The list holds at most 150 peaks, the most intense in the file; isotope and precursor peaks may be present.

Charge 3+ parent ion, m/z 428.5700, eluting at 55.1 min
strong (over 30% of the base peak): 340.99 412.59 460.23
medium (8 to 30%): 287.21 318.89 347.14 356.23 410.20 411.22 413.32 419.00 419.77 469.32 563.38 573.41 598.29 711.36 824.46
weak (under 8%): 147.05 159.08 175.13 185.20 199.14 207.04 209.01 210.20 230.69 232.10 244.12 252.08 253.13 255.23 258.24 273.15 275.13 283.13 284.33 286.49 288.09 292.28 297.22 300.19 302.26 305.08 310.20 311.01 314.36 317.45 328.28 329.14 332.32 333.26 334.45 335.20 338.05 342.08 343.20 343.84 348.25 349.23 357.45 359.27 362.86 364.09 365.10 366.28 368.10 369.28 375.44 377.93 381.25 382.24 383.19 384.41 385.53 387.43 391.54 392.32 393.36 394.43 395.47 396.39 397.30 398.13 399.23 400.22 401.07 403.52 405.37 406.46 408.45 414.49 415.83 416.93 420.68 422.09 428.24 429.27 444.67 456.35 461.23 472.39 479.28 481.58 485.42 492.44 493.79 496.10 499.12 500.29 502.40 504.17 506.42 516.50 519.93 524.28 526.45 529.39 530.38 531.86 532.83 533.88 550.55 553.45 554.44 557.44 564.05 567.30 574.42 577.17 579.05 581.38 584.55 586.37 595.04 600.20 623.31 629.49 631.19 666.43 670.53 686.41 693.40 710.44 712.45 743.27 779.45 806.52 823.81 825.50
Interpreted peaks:
- 347.14: y3
- 460.23: y4
- 230.69: y4 2+
- 573.41: y5
- 287.21: y5 2+
- 343.84: y6 2+
- 506.42: y9 2+
- 563.38: y10 2+
- 273.15: b3
- 598.29: b6
- 711.36: b7
- 356.23: b7 2+
- 824.46: b8
- 412.59: b8 2+
- 469.32: b9 2+
- 693.40: b7-H2O
- 461.23: y4 iso1
- 574.42: y5 iso1
- 712.45: b7 iso1
- 825.50: b8 iso1
Matches:
* SANPDLIIIN(deam)GR | confident, 98%
Calculated mass: 1282.6881 Da
Cleavages seen: 6 of 11

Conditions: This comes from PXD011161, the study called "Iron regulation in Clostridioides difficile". Sample: Clostridioides difficile 050-P50-2011. Conditions of this sample: material: cells (cytoplasmic proteome); genotype: wild type; treatment: low iron; dose: 0.2 µM iron; time: exponential growth phase; medium: Clostridium difficile minimal medium (CDMM). The proteins were cleaved with trypsin. Mass spectrometer LTQ Orbitrap Elite, fragmentation CID. Fragment tolerance: 0.5 m/z.